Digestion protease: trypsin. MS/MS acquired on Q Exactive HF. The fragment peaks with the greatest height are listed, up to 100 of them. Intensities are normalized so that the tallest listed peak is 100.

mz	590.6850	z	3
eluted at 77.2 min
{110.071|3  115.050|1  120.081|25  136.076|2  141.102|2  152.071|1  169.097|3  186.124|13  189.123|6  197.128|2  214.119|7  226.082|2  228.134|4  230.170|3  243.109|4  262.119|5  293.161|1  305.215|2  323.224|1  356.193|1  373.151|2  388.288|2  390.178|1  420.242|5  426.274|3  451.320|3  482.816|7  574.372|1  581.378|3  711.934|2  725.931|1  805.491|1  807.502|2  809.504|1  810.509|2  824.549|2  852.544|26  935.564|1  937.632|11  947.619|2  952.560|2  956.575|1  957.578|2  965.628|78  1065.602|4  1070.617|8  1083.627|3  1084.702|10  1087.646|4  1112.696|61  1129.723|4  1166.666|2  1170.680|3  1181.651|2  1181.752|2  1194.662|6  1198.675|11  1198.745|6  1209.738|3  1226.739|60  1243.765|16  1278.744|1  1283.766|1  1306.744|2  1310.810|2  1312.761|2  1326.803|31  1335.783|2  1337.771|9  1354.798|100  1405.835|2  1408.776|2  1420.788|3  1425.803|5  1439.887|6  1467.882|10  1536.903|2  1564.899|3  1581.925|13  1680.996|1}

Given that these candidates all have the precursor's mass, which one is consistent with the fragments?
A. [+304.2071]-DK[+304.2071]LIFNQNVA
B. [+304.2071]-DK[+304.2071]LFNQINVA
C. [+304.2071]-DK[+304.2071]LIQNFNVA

Choice B ([+304.2071]-DK[+304.2071]LFNQINVA). b and y ions with a match: 7 for A, 10 for B and 7 for C.

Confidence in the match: confident
Fragment matches:
120.081 → imm(F)
186.124 → NV-28 internal
189.123 → y2
214.119 → NV internal
228.134 → IN internal
243.109 → NQ internal
262.119 → FN internal
305.215 → intact tag
356.193 → NQI internal
390.178 → FNQ internal
420.242 → b1
725.931 → b7-17(2+)
807.502 → K[+304.2071]LFN internal
824.549 → a2
852.544 → b2
937.632 → a3
947.619 → b3-18
965.628 → b3
1084.702 → a4
1112.696 → b4
1198.745 → a5
1226.739 → b5
1326.803 → a6
1337.771 → b6-17
1354.798 → b6
1439.887 → a7
1467.882 → b7
1564.899 → b8-17
1581.925 → b8
1680.996 → b9